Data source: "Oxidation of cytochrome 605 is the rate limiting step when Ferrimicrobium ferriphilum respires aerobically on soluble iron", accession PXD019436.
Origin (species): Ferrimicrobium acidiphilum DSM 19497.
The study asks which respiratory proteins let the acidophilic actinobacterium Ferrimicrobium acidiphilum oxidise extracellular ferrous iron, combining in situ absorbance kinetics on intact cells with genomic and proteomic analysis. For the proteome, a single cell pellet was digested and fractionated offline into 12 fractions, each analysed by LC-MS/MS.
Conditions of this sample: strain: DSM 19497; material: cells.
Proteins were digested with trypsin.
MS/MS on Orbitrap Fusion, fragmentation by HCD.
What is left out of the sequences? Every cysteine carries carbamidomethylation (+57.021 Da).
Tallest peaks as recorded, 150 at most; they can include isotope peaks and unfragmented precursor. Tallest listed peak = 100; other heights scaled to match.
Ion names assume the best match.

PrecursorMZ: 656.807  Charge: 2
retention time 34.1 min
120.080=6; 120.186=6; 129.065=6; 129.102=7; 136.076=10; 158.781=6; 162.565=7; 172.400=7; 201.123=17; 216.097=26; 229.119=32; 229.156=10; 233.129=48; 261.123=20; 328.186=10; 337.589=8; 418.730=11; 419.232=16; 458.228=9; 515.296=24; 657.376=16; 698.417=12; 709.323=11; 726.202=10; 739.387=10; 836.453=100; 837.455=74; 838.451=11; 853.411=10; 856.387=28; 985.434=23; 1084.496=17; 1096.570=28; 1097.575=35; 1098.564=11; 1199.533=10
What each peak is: 709.323 [y6] | 856.387 [y7 +F] | 985.434 [y8 +E] | 1084.496 [y9 +V] | 1199.533 [y10 +D] | 229.119 [b2 +LD] | 328.186 [b3 +V] | 201.123 [a2] | 120.080 [imm F]
Best candidate: LDVEFKEFGND (near certain, 99%)
Formula: C59H85N13O21
Matched intensity: 22%
Bonds covered: 5 of 10
From protein: Heavy metal-binding domain-containing protein (FEAC_28580, A0A0D8FQK1)
Precursor neutral mass: 1311.599 Da
Cleavage: one end was not made by the enzyme
Residues the ladder does not order: K6-D11